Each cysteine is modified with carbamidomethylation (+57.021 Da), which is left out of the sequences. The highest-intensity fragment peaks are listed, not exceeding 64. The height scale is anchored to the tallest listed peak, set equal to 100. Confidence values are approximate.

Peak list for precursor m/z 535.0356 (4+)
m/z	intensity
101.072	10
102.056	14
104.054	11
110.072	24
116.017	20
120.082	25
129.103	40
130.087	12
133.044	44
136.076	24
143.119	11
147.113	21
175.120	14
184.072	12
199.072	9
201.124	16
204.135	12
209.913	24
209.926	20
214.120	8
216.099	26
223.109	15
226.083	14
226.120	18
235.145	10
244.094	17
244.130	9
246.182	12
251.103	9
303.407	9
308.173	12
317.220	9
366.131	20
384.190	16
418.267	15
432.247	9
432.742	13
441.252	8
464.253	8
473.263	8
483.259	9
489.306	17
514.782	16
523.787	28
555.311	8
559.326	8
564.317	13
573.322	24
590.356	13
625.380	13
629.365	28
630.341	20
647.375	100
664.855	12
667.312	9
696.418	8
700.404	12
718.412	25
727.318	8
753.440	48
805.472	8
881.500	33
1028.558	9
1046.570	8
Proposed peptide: DKFGRLDLTVNCAGTATAVK (high, 99%)
Modified residues: only the fixed ones | Chemical formula: C91H153N27O30S | Matched intensity: 52% | Bond coverage: 13 of 19 | Protein: 3-hydroxyacyl-CoA dehydrogenase type-2 (scu, O18404) | Location: 74-93
Assignments: 120.082 = imm. F, 129.103 = y1-H2O, 130.087 = y1-NH3, 133.044 = imm. C(cam), 147.113 = y1, 201.124 = y4-NH3++, 214.120 = internal VN, 216.099 = b4-NH3++, 226.120 = b2-H2O, 244.130 = b2, 246.182 = y2, 317.220 = y3, 418.267 = y4, 473.263 = b8++, 489.306 = y5, 514.782 = b9-H2O++, 523.787 = b9++, 564.317 = b10-H2O++, 573.322 = b10++, 590.356 = y6, 629.365 = y7-H2O, 630.341 = b11++, 647.375 = y7, 700.404 = y8-H2O, 718.412 = y8, 1028.558 = b9-H2O, 1046.570 = b9

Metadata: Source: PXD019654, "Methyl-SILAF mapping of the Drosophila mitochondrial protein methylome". The material is from Drosophila melanogaster. Peptides were produced with trypsin as the protease. Fragmentation by HCD.